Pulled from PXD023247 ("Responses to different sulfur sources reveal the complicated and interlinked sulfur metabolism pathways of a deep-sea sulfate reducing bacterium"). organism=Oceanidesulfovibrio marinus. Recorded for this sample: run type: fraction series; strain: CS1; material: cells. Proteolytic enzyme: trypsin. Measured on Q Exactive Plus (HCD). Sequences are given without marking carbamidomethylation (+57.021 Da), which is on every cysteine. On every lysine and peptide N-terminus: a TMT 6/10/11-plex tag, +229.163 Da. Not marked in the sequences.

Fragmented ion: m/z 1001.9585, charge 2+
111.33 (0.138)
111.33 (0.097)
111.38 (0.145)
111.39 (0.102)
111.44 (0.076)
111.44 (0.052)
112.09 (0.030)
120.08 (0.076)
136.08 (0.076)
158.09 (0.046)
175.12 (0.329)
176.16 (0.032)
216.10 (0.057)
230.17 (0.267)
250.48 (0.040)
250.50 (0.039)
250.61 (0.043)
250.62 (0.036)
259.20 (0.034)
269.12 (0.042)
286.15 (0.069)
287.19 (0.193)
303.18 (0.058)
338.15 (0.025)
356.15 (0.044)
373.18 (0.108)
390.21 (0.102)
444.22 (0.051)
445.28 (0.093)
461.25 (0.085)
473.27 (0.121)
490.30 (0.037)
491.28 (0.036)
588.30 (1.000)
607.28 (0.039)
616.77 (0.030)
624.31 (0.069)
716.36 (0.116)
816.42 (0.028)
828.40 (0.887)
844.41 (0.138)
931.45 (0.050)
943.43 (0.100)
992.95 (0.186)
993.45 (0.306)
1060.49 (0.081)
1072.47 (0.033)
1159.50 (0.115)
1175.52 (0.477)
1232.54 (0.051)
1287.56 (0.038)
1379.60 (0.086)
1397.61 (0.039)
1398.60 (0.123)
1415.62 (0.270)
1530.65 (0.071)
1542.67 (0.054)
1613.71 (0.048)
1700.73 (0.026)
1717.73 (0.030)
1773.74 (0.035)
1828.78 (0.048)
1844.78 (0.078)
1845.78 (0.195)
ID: GWDQQSEDGFYASQR (0.99)
Modified residues: only the fixed ones | Mass error: +0.2 ppm | Explained intensity: 82% | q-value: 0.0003 | Observed mass: 2001.902 Da | Order taken from the database: none
Fragment assignments: 175.12 = y1+ | 303.18 = y2+ | 390.21 = y3+ | 461.25 = y4+ | 624.31 = y5+ | 828.40 = y7+ | 943.43 = y8+ | 1072.47 = y9+ | 1159.50 = y10+ | 1287.56 = y11+ | 1415.62 = y12+ | 1530.65 = y13+ | 287.19 = b1+ | 473.27 = b2+ | 588.30 = b3+ | 716.36 = b4+ | 844.41 = b5+ | 931.45 = b6+ | 1060.49 = b7+ | 1175.52 = b8+ | 1232.54 = b9+ | 1379.60 = b10+ | 1542.67 = b11+ | 1613.71 = b12+ | 1700.73 = b13+ | 158.09 = y1-NH3+ | 286.15 = y2-NH3+ | 373.18 = y3-NH3+ | 444.22 = y4-NH3+ | 607.28 = y5-NH3+ | 1397.61 = y12-H2O+ | 1398.60 = y12-NH3+ | 259.20 = a1+ | 445.28 = a2+ | 816.42 = a5+ | 992.95 = precursor-H2O++ | 993.45 = precursor-NH3++ | 216.10 = int QS | 112.09 = immonium R-NH3 | 120.08 = immonium F | 136.08 = immonium Y | 230.17 = tag ion